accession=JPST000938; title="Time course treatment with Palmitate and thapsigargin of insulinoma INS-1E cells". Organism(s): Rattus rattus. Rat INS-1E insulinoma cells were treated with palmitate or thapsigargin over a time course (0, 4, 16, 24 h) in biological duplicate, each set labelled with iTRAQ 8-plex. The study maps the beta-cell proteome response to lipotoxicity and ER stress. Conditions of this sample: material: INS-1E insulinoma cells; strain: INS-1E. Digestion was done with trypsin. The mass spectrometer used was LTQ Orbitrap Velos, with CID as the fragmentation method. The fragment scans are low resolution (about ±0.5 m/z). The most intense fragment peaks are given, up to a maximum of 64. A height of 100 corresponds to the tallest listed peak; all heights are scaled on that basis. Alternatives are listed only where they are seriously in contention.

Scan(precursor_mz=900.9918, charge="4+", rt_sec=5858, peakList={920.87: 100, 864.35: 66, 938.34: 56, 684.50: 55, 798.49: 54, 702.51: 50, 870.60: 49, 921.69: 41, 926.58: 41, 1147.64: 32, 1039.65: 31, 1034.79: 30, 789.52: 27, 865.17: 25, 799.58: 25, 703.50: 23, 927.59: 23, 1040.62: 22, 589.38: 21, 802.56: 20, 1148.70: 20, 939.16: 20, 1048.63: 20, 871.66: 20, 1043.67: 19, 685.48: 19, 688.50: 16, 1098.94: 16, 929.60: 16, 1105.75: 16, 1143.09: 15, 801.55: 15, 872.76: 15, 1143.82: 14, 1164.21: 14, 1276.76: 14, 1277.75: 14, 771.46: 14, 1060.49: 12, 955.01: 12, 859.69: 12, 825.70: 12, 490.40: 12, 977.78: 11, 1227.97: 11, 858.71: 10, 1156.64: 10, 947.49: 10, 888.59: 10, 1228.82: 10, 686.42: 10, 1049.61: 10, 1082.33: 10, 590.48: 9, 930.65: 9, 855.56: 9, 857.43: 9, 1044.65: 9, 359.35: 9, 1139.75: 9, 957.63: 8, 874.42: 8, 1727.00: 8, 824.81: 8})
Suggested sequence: [+304.2054]-GQVLSVC[+57.0215]VEEENIIPYITNVLQNPDLALR
Posterior probability: 90%
Other candidates: none found
Modifications: an iTRAQ 8-plex tag on the N-terminus and carbamidomethylation on C7 | Theoretical neutral mass: 3599.9176 Da | Intensity explained: 64% | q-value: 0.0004
Ion assignments:
359.35: y3
490.40: b2
589.38: b3
590.48: b3 13C
684.50: y6
702.51: b4
703.50: b4 13C
771.46: b5-H2O
789.52: b5
798.49: y7
799.58: y7 13C
864.35: y15(2+)
870.60: b6-H2O
871.66: b6-H2O 13C
888.59: b6
920.87: y16(2+)
926.58: y8
927.59: y8 13C
938.34: b14(2+)
1039.65: y9
1040.62: y9 13C
1048.63: b7
1049.61: b7 13C
1098.94: y19(2+)
1147.64: b8
1148.70: b8 13C
1227.97: y21(2+)
1276.76: b9
1277.75: b9 13C
1727.00: y15